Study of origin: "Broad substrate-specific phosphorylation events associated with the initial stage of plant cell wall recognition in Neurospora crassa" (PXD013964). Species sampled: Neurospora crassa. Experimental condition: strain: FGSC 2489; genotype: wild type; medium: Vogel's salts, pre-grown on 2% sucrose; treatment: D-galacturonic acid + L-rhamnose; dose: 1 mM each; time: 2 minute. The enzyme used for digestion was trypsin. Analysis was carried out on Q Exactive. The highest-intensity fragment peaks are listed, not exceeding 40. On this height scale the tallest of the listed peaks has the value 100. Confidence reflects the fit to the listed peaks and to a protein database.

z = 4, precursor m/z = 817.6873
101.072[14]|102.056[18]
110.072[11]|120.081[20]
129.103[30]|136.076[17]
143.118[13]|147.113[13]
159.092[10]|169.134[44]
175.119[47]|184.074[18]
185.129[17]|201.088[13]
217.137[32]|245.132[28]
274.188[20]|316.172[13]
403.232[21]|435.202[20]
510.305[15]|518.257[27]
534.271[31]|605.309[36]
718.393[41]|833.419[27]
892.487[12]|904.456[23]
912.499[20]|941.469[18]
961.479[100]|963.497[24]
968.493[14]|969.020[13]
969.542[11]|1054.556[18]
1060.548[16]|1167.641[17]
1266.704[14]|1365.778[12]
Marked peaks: y1 = 175.119, y3 = 435.202, y4 = 534.271, y5 = 605.309, y6 = 718.393, y7 = 833.419, y8 = 904.456, y9 = 961.479, y10 = 1060.548, b6 = 510.305, b10 = 941.469, b11 = 1054.556, b12 = 1167.641, b13 = 1266.704, b14 = 1365.778, b18^2+ = 912.499, int LA = 185.129, int AE = 201.088, Imm-Q = 101.072, Imm-E = 102.056
Best match: KGGPGITQSDLLVVNKTDLAEAVGADLAVMER
Certainty: near certain, 99%
Molecular formula: C140H239N39O48S
Calculated monoisotopic mass: 3266.7180 Da
Cleavages seen: 16 of 31
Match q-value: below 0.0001
Observed mass: 3266.720 Da